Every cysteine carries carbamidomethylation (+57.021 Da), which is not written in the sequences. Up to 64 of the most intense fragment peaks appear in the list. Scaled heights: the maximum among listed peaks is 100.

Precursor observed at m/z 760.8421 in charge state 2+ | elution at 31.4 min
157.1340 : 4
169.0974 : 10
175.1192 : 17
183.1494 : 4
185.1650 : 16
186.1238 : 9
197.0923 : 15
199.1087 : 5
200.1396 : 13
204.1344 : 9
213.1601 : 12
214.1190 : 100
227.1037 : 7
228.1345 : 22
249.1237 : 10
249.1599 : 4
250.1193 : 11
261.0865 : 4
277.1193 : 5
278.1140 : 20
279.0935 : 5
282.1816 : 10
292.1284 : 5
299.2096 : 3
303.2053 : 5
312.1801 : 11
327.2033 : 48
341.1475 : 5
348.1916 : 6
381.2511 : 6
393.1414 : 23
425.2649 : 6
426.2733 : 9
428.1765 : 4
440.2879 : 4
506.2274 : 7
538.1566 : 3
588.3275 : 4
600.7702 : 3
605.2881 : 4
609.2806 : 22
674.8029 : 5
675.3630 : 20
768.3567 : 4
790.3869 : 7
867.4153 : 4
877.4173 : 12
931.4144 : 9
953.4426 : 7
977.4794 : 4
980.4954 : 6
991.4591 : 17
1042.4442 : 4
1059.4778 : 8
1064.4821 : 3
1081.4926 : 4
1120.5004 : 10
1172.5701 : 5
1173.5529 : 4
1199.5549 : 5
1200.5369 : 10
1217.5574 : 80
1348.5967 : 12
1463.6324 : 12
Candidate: EFYQCDFDIVGK
Certainty: very likely, 90%
Alternatives: nothing close
Modifications: only the fixed ones | Elemental formula: C69H97N15O22S | Mass error: +2.8 ppm | Intensity explained: 7% | Backbone bonds with an ion: 5 of 11 | Order not shown by the fragments: E1-F2, C5-I9, G11-K12
Ions assigned: {"249.12": "a2", "186.12": "y2-H2O", "204.13": "y2", "953.44": "y8", "303.21": "y3", "277.12": "b2", "1081.49": "y9", "1064.48": "y9-NH3"}
Probably mixed in: VNIVINYDMPENSDSYLHR, charge 3, m/z 760.37; its peaks: y1 175.12, b2 214.12, y2 312.18, b3 327.20, y3 425.26, b4 426.27, y4 588.33, y5 675.36, y6 790.39, y7 877.42, y8 991.46, y9 1120.50, y10 1217.56, y11 1348.60, y12 1463.63

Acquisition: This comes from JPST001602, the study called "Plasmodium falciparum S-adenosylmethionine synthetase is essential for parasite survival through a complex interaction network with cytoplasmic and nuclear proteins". The sample was digested using trypsin. Method used for fragmentation: HCD.